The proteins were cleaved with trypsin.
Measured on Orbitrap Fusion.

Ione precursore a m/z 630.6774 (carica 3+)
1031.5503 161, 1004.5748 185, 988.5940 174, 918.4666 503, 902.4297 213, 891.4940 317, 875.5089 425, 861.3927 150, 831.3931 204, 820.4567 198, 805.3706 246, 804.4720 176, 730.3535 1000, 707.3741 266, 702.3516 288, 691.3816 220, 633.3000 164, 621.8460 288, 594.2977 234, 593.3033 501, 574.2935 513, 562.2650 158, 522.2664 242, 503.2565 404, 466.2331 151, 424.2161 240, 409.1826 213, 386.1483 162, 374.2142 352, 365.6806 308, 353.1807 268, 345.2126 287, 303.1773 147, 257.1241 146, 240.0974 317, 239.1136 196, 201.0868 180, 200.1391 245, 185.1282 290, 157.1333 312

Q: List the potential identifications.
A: ALLAIHGQALAEQAEAAGR (0.99)

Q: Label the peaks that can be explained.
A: a2 (157.1333), b2 (185.1282), GQA internal (257.1241), y3 (303.1773), y4 (374.2142), y5 (503.2565), y6 (574.2935), y7 (702.3516), b8 (804.4720), y8 (831.3931), b9 (875.5089), y9 (902.4297), b10 (988.5940)
Looks chimeric with: AAHEIAPDLLMPAGC[+57.0215]PTK [z=3] - y3 (345.2126), b4 (409.1826), b5 (522.2664), y5 (562.2650), b6 (593.3033), y6 (633.3000), y7 (730.3535), y8 (861.3927), b9 (918.4666), b10 (1031.5503)